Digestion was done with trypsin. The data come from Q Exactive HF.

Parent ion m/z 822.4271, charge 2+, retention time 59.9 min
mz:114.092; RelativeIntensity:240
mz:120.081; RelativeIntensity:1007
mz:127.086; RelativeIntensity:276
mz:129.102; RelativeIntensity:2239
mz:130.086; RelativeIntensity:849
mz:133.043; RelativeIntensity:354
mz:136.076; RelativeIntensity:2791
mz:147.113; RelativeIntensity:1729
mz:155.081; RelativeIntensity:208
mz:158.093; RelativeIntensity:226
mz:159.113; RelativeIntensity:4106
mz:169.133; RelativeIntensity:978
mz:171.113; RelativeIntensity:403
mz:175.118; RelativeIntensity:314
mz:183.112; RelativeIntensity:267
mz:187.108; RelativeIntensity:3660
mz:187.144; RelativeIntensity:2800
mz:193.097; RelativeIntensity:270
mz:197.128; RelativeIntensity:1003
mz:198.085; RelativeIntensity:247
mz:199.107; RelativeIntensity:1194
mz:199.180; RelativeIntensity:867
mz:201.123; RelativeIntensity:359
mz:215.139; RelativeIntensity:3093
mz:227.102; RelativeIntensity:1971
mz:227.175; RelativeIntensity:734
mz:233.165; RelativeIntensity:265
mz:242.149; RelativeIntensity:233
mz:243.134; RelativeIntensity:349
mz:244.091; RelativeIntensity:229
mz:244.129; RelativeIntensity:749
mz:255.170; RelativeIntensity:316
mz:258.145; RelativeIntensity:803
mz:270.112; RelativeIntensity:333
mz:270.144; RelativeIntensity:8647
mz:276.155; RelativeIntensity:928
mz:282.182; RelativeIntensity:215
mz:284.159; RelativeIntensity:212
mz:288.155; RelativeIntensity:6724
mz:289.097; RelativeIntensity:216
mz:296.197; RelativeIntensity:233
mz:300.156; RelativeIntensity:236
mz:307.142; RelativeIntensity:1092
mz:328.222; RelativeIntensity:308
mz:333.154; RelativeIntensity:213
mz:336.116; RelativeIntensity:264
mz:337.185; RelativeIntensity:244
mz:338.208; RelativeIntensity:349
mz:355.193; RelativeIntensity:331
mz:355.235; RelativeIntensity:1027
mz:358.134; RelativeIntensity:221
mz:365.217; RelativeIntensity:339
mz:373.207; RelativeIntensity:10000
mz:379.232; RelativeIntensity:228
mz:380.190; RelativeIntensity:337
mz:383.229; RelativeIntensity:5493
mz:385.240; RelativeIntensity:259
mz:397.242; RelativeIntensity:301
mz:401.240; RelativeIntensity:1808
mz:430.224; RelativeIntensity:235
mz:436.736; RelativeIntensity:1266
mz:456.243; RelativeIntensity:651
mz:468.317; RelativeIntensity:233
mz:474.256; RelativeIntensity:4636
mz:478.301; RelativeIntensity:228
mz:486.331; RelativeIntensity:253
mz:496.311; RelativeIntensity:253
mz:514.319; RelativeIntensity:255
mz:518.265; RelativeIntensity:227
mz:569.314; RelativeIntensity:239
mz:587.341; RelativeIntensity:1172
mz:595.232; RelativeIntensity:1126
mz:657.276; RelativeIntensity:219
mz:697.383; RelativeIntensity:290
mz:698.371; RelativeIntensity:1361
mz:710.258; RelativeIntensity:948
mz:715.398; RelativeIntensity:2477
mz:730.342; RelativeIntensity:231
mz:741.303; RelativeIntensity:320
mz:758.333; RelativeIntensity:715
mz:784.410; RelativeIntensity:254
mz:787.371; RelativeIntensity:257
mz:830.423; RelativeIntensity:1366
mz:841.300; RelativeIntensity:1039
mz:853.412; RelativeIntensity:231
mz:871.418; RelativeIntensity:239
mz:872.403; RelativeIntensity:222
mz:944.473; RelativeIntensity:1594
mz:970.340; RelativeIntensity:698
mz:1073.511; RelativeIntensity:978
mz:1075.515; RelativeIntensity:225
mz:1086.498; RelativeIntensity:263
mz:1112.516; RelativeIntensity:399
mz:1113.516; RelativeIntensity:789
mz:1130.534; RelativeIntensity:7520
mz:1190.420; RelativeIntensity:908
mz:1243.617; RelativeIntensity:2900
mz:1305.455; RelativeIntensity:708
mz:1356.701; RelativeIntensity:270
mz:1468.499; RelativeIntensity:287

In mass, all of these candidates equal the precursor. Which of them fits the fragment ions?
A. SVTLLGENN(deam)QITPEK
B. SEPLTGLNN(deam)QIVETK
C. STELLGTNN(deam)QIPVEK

A: SVTLLGENN(deam)QITPEK. Matching b and y ions: 16 for A, 2 for B and 2 for C.

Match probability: 99%
Peak labels: 147.113 -> y1, 276.155 -> y2, 373.207 -> y3, 474.256 -> y4, 587.341 -> y5, 715.398 -> y6, 830.423 -> y7, 944.473 -> y8, 1073.511 -> y9, 1130.534 -> y10, 1243.617 -> y11, 1356.701 -> y12, 187.108 -> b2, 288.155 -> b3, 401.240 -> b4, 514.319 -> b5, 129.102 -> y1-H2O, 130.086 -> y1-NH3, 258.145 -> y2-H2O, 456.243 -> y4-H2O, 697.383 -> y6-H2O, 698.371 -> y6-NH3, 1112.516 -> y10-H2O, 1113.516 -> y10-NH3, 270.144 -> b3-H2O, 383.229 -> b4-H2O, 496.311 -> b5-H2O, 159.113 -> a2, 486.331 -> a5, 171.113 -> internal LG, 183.112 -> internal VT-H2O, 187.144 -> internal TL-CO, 197.128 -> internal TL-H2O, 199.107 -> internal TP, 199.180 -> internal LL-CO, 201.123 -> internal VT, 215.139 -> internal TL, 227.102 -> internal PE, 227.175 -> internal LL, 242.149 -> internal QI, 244.091 -> internal EN, 300.156 -> internal LGE, 328.222 -> internal TLL, 358.134 -> internal NN(deam)Q